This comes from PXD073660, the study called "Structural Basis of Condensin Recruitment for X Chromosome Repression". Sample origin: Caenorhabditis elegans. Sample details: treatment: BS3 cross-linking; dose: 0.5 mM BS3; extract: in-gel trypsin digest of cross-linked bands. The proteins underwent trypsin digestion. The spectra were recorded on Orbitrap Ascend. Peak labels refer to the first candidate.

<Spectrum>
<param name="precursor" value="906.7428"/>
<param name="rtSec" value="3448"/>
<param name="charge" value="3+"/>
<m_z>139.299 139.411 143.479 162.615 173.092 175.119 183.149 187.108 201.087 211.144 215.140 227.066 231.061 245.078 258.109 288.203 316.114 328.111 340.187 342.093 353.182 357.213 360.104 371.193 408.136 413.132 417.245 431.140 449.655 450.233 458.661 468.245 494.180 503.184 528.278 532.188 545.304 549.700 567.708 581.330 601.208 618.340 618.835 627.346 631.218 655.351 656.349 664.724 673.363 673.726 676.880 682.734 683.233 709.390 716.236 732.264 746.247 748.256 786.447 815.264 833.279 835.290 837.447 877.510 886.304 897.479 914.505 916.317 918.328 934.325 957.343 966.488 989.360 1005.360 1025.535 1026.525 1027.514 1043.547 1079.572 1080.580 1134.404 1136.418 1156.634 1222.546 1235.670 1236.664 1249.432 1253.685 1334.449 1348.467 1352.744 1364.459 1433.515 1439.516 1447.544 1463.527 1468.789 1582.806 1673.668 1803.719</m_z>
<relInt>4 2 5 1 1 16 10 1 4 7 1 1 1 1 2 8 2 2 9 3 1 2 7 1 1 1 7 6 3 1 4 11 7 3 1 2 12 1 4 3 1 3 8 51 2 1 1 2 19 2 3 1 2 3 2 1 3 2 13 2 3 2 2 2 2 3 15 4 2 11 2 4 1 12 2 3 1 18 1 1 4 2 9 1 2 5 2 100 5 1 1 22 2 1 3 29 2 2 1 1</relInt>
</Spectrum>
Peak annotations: y1 +R = 175.119, y2 +I = 288.203, y3 +E = 417.245, y4 +Q = 545.304, y5 +Q = 673.363, y6 +I = 786.447, y7 +Q = 914.505, y8 +E = 1043.547, y9 +L = 1156.634, y10 +P = 1253.685, y10^2 = 627.346, y11 +V = 1352.744, y11^2 = 676.880, y13 +DD = 1582.806, b6 = 748.256, b7 +S = 835.290, b10 +TAE = 1136.418, y4-17 = 528.278, y5-18 = 655.351, y7-17 = 897.479, y8-18 = 1025.535, y8-17 = 1026.525, y10-18 = 1235.670, y10-17 = 1236.664, y10-18^2 = 618.340, y10-17^2 = 618.835, b8-18 = 918.328, b9-18 = 989.360, b12-18 = 1348.467, internal TA = 173.092, internal PL-28 = 183.149, internal AE = 201.087, internal PL = 211.144, internal ED-18 = 227.066, internal DD = 231.061, internal ED = 245.078, internal EQ = 258.109, internal AED = 316.114, internal PLE = 340.187, internal EDD-18 = 342.093, internal LEQ-18 = 353.182, internal EDD = 360.104, internal LEQ = 371.193, internal AEDD = 431.140, internal PLEQ = 468.245, internal PLEQI = 581.330, internal PLEQIQ = 709.390
Best hit: [Acetyl]-MWSGEDSTAEDDVPLEQIQQEIR
Conf.: 75%
Measured neutral mass: 2717.207 Da